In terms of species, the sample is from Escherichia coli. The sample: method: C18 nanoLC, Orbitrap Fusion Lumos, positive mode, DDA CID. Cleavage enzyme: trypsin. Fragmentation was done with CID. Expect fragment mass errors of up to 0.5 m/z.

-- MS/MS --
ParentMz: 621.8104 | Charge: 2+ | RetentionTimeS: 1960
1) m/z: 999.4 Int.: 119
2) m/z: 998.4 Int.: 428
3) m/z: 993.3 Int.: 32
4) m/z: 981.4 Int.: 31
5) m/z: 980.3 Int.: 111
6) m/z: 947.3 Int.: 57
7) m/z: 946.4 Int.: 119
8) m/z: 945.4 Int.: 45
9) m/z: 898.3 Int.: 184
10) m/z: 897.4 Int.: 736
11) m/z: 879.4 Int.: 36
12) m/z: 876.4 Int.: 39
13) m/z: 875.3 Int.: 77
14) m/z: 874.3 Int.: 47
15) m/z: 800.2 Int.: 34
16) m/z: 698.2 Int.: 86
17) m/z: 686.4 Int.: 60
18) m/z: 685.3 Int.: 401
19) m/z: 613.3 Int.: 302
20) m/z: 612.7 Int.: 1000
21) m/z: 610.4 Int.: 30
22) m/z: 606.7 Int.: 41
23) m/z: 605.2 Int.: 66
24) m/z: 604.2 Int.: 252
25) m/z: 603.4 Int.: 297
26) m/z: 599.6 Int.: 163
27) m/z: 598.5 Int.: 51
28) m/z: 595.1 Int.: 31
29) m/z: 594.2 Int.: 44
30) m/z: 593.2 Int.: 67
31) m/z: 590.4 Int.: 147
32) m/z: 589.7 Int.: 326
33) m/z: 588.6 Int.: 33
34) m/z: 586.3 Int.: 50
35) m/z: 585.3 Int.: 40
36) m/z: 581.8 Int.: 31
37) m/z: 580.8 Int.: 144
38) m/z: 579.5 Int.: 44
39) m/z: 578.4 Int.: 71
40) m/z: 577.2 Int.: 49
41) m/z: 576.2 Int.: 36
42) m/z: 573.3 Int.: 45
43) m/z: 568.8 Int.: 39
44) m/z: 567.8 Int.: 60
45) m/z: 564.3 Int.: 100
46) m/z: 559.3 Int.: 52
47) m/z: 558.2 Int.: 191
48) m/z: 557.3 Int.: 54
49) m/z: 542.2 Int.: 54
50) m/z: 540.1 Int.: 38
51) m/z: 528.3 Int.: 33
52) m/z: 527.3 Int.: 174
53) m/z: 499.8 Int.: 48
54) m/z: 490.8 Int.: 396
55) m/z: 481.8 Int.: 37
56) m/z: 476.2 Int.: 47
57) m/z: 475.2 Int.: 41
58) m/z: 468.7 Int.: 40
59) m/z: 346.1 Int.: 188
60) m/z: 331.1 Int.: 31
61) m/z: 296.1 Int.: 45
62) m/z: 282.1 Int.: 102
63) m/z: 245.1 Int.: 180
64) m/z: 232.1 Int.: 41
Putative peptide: PM[Oxidation]TPDGTPVVGR - near certain, 98%
PTMs: oxidation on M2 | Molecular formula: C52H87N15O18S | Calculated mass: 1241.6074 Da | Error: -0.9 ppm | Cleavages seen: 7 of 11 | Protein: D-amino acid dehydrogenase (dadA, P0A6J7) | Location: 356-367 | Protein's organism: Escherichia coli
Peak assignments:
ion	m/z
y2	232.1
y3	331.1
y5	527.3
y7	685.3
y9	897.4
y10	998.4
y10++	499.8
y11++	573.3
b2	245.1
b3	346.1
b5	558.2
y6-H2O	610.4
y9-H2O	879.4
y10-H2O++	490.8
y11-H2O++	564.3
b5-H2O	540.1
b7-H2O	698.2
parent-H2O++	612.7
y5 isotope	528.3
b5 isotope	559.3
y7 isotope	686.4
y9 isotope	898.3
y10 isotope	999.4